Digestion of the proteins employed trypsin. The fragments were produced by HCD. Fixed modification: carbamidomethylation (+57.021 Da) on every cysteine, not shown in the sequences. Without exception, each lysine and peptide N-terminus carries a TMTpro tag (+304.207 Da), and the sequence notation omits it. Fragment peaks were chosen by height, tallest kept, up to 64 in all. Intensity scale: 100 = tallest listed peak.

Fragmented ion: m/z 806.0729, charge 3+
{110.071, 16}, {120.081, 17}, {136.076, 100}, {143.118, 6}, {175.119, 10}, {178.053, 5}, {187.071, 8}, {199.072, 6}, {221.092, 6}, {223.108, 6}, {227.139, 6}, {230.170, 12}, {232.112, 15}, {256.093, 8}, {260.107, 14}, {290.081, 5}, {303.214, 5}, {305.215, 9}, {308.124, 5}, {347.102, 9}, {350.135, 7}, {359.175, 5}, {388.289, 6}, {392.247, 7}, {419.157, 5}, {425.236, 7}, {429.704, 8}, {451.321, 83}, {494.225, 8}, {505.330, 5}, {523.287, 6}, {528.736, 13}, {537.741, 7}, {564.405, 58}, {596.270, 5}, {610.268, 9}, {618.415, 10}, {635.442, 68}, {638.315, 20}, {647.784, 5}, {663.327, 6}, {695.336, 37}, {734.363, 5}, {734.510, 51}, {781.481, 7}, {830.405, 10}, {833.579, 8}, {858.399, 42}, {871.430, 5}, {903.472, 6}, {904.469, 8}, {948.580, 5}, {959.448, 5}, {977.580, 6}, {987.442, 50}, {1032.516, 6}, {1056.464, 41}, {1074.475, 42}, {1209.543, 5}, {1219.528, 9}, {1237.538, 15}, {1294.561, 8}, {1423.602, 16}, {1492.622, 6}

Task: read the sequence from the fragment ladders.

With a charge of 3+, the precursor at m/z 806.0729 amounts to 2415.197 Da as a neutral molecule.

We read the y series from the C-terminus, starting from water plus a proton (19.018):
y1 451.321: +432.303 = K(+304.21)
y2 564.405: +113.084 = L/I
y3 635.442: +71.037 = A
y4 734.510: +99.068 = V
y5 833.579: +99.069 = V
Last y ion to whole peptide (MH+): 1582.63 = a gap (residues unknown)

b series, read from the N-terminus, beginning at a proton (1.007):
b1 392.247: +391.240 = S with the terminal +304.21
b2 523.287: +131.040 = M
b3 638.315: +115.028 = D
b4 695.336: +57.021 = G
b5 858.399: +163.063 = Y
b6 987.442: +129.043 = E
b7 1074.475: +87.033 = S
b8 1237.538: +163.063 = Y
b9 1294.561: +57.023 = G
b10 1423.602: +129.041 = E

Given the precursor mass, the b ion at 1423.602 and the y ion at 833.579 break bonds that are 160.03 apart: C(+57.02)

SMDGYESYGECVVALK is the matched peptide, and its calculated mass is 2415.195 Da. Note that the steps do not separate L from I.

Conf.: firm, 99%
Fragment matches: 451.32 = y1, 564.41 = y2, 635.44 = y3, 734.51 = y4, 833.58 = y5, 392.25 = b1, 523.29 = b2, 638.32 = b3, 695.34 = b4, 858.40 = b5, 987.44 = b6, 1074.48 = b7, 1237.54 = b8, 1294.56 = b9, 1423.60 = b10, 618.42 = y3-NH3, 1056.46 = b7-H2O, 1219.53 = b8-H2O, 830.41 = a5, 959.45 = a6, 1209.54 = a8, 187.07 = GE internal, 221.09 = GY internal, 232.11 = CV-CO internal, 260.11 = CV internal, 290.08 = EC internal, 308.12 = SYG internal, 347.10 = GEC internal, 350.14 = GYE internal, 359.18 = CVV internal, 136.08 = Y immonium, 305.22 = intact tag